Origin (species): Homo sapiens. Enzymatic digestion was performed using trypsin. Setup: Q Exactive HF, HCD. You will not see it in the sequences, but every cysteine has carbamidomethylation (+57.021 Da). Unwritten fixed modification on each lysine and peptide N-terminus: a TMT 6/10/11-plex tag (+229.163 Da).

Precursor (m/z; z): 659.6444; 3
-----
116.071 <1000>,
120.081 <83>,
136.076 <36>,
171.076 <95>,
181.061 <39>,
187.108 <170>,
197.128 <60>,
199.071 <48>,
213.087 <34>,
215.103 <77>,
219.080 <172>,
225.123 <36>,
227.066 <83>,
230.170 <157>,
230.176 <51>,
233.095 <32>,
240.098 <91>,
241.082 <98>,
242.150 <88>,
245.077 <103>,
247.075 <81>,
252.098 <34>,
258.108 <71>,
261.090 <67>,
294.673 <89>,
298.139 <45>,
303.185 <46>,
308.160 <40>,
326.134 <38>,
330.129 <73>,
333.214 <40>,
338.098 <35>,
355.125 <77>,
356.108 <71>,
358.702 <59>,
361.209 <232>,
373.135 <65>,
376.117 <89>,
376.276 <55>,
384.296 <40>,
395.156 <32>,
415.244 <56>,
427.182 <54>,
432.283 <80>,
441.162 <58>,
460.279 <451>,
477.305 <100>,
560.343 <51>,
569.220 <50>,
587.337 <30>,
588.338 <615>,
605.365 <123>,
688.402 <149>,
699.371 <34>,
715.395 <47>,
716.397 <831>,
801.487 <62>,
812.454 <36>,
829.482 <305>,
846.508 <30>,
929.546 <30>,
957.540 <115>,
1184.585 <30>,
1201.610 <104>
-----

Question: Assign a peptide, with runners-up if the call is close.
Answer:
  MVQQLQEDVDMEDAP (prob. 99%)

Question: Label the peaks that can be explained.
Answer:
m/z 116.07: y1 +P
m/z 187.11: y2 +A
m/z 361.21: b1 +M
m/z 460.28: b2 +V
m/z 588.34: b3 +Q
m/z 716.40: b4 +Q
m/z 829.48: b5 +L
m/z 957.54: b6 +Q
m/z 1201.61: b8 +ED
m/z 699.37: b4-17
m/z 812.45: b5-17
m/z 1184.59: b8-17
m/z 333.21: a1
m/z 432.28: a2
m/z 560.34: a3
m/z 688.40: a4
m/z 801.49: a5
m/z 929.55: a6
m/z 215.10: internal DV
m/z 219.08: internal DM-28
m/z 227.07: internal ED-18
m/z 233.10: internal ME-28
m/z 240.10: internal QE-18
m/z 242.15: internal QL
m/z 245.08: internal ED
m/z 247.08: internal DM
m/z 258.11: internal QE
m/z 261.09: internal ME
m/z 330.13: internal DVD
m/z 355.13: internal QED-18
m/z 373.14: internal QED
m/z 376.12: internal DME
m/z 230.17: intact tag

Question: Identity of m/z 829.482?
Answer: m/z 829.482, ion b5, the first 5 residues (MVQQL), charge 1+.

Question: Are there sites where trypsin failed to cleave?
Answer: None present.